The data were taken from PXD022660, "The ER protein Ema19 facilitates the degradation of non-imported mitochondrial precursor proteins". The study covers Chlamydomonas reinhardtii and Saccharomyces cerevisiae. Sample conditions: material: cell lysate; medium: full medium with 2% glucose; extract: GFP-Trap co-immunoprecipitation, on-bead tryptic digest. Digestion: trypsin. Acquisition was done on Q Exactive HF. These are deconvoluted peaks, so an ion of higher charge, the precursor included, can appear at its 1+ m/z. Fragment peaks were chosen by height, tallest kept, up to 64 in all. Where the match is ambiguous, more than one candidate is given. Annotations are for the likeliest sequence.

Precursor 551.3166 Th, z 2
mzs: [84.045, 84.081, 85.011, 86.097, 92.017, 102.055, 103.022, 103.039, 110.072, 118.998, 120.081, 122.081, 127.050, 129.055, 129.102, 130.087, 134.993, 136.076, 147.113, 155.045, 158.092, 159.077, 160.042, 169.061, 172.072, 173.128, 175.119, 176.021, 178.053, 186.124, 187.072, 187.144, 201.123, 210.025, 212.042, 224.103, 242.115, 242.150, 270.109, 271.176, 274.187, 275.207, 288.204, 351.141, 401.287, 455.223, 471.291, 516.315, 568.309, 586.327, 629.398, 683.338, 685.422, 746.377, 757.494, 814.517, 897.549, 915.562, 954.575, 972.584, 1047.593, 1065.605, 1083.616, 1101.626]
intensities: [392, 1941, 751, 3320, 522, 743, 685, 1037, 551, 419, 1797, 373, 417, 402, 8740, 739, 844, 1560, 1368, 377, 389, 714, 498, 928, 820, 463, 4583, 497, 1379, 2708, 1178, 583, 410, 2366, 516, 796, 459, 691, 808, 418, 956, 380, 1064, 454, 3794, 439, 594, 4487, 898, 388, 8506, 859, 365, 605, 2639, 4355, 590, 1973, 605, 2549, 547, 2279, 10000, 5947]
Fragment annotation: y1 +R 175.119, y2 +I 288.204, y3 +I 401.287, y4 +D 516.315, y5 +L 629.398, y6 +K 757.494, y7 +G 814.517, y8 +T 915.562, y9 +G 972.584, b2 +EG 187.072, y1-17 158.092, y2-17 271.176, y8-18 897.549, y9-18 954.575, b2-18 169.061, b3-18 270.109, b5-18 455.223, b6-18 568.309, b7-18 683.338, a1 102.055, a2 159.077, precursor 1101.626, int GK 186.124, immonium E-18 84.045, immonium K-17 84.081, immonium L/I 86.097
Rank 1: EGTGKLDIIR
Assignment confidence: 99%
Mods: none
Precursor mass error: -0.3 ppm
Cleavages seen: 9 of 9
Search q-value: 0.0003
From protein: Endoplasmic reticulum transmembrane helix translocase (SPF1, P39986)
Location: 569-578
Species: Saccharomyces cerevisiae
Precursor neutral mass: 1100.619 Da
Stretches of unproven order: none